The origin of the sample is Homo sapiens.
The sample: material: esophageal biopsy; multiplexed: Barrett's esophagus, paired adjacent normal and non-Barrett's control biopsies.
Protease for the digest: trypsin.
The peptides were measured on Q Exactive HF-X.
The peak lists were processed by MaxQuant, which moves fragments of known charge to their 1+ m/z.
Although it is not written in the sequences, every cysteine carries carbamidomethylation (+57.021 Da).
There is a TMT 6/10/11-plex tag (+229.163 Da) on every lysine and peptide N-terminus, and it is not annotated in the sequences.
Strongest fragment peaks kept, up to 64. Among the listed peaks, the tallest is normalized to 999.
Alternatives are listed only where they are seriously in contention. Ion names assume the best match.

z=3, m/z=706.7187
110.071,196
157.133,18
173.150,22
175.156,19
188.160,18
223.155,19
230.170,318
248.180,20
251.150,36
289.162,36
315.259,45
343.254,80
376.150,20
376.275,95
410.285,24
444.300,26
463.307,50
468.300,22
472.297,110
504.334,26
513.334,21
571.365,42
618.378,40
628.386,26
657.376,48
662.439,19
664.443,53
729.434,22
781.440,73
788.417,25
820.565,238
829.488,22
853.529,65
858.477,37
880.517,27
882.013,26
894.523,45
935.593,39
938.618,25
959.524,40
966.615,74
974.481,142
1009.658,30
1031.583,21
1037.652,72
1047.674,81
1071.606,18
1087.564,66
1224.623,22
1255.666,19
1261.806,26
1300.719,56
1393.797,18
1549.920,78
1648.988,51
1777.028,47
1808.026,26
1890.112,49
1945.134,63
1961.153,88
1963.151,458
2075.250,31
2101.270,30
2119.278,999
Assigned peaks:
mz,ion
110.07,immonium H
230.17,whole tag
315.26,a1
343.25,b1
376.28,y1
504.33,y2
618.38,y3
657.38,b4
781.44,y4
788.42,b5
894.52,y5
974.48,b7
1031.58,y6
1087.56,b8
1224.62,b9
Candidate sequences:
* LGEQMADLHLYNQK, 0.98
Calculated monoisotopic mass: 2117.1345 Da
Matched intensity: 26%
Bond coverage: 10 of 13